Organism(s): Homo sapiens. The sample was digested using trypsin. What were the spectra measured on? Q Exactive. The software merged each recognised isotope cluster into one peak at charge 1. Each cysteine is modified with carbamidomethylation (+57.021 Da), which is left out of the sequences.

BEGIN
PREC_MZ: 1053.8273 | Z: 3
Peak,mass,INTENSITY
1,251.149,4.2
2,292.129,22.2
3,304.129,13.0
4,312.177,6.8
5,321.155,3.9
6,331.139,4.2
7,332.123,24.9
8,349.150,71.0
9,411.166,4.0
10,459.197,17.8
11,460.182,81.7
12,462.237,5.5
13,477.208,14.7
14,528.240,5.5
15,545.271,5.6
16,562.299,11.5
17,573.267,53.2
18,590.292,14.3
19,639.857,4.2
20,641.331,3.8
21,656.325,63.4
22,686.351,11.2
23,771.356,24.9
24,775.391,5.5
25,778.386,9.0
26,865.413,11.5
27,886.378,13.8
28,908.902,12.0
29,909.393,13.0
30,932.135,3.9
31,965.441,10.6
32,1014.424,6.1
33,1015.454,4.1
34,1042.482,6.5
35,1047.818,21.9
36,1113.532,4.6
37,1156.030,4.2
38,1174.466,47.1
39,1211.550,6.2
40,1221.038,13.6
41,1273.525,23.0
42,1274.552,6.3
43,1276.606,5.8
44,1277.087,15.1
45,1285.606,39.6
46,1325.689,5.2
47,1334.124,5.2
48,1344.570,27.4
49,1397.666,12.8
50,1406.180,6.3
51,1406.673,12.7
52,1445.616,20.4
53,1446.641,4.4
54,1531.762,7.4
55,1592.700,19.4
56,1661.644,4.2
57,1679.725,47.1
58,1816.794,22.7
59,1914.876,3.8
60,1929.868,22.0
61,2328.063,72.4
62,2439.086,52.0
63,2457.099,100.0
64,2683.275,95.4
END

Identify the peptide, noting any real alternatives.
QGYQLIEGNQVLHSFTAVCQDDGTWHR [high]

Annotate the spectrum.
- 2457.099: y21+
- 2683.275: y23+
- 460.182: b4-NH3+
- 2328.063: y20+
- 349.150: b3+
- 656.325: y5+
- 573.267: b5-NH3+
- 2439.086: y21-H2O+
- 1174.466: y9+
- 1679.725: y14+
- 1285.606: y22++
- 1344.570: y11+
- 332.123: b3-NH3+
- 771.356: y6+
- 1273.525: y10+
- 1816.794: y15+
- 292.129: int YQ
- 1929.868: y16+
- 1047.818: precursor-H2O+++
- 1445.616: y12+
- 1592.700: y13+
- 459.197: b4-H2O+
- 1277.087: y22-NH3++
- 477.208: b4+
- 590.292: b5+
- 886.378: y7+
- 1397.666: y24-NH3++
- 1406.673: y24++ M+1
- 908.902: y15++
- 562.299: a5+
- 686.351: b6-NH3+
- 965.441: y16++
- 312.177: y2+
- 1406.180: y24++
- 1014.424: y8+
- 1276.606: y22-H2O++
- 775.391: b14-H2O++
- 462.237: int GYQL
- 1325.689: b12-H2O+
- 1113.532: b10-H2O+
- 1156.030: y20-NH3++
- 251.149: int LH
- 331.139: b3-H2O+
- 321.155: a3+

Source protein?
Complement C1r subcomponent (C1R, P00736), residues 340 to 366.

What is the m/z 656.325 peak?
m/z 656.325 is due to y5+, that is, the last 5 residues (GTWHR), charge 1+.

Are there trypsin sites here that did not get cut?
There are none.

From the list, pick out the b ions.
b3, b4 and b5.